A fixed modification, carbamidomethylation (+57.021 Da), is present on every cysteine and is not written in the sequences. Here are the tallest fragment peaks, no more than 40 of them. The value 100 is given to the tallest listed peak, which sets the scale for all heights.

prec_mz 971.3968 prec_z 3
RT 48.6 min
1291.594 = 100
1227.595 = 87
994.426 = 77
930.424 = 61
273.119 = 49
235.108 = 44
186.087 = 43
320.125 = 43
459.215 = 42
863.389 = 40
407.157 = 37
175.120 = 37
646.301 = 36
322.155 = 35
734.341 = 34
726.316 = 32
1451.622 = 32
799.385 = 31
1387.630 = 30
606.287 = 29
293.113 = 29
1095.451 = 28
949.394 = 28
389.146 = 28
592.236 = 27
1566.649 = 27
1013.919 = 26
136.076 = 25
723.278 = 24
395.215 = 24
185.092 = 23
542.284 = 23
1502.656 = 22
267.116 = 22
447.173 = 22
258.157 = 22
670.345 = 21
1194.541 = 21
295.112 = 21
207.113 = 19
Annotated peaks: y10 at 1291.594, y10-CH4SO at 1227.595, y7 at 994.426, y7-CH4SO at 930.424, internal SGQ at 273.119, internal FS at 235.108, internal GQ at 186.087, b3 at 320.125, y3 at 459.215, y6 at 863.389, b4 at 407.157, y1 at 175.120, y10²⁺ at 646.301, y2 at 322.155, y5 at 734.341, y11²⁺ at 726.316, y11 at 1451.622, y6-CH4SO at 799.385, y11-CH4SO at 1387.630, y4 at 606.287, internal YE at 293.113, y17²⁺ at 1095.451, y15²⁺ at 949.394, b4-H2O at 389.146, b6 at 592.236, y12 at 1566.649, y16²⁺ at 1013.919, immonium Y at 136.076, b7 at 723.278, y3-CH4SO at 395.215, internal PS at 185.092, y4-CH4SO at 542.284, y12-CH4SO at 1502.656, internal MY-CO at 267.116, internal TTED at 447.173, y2-CH4SO at 258.157, y5-CH4SO at 670.345, y9 at 1194.541, internal MY at 295.112, internal FS-CO at 207.113
Rank 1: GDFSGQMYETTEDCPSIMEQFHM[Oxidation]R
How sure: high, 99%
Mass error: +4.4 ppm | Explained intensity: 100% | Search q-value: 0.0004 | From protein: Gamma-crystallin S (CRYGS, P22914) | Location: 102-125 | Order not shown by the fragments: G1-F3, G5-Q6, T10-E12, S16-I17

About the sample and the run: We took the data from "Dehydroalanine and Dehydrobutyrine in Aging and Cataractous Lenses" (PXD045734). The sample was sourced from Homo sapiens. Conditions of this sample: material: lens fiber cells; extract: urea-insoluble fraction; lens region: cortex. The digest was prepared with trypsin. Spectra were recorded on Q Exactive using HCD fragmentation.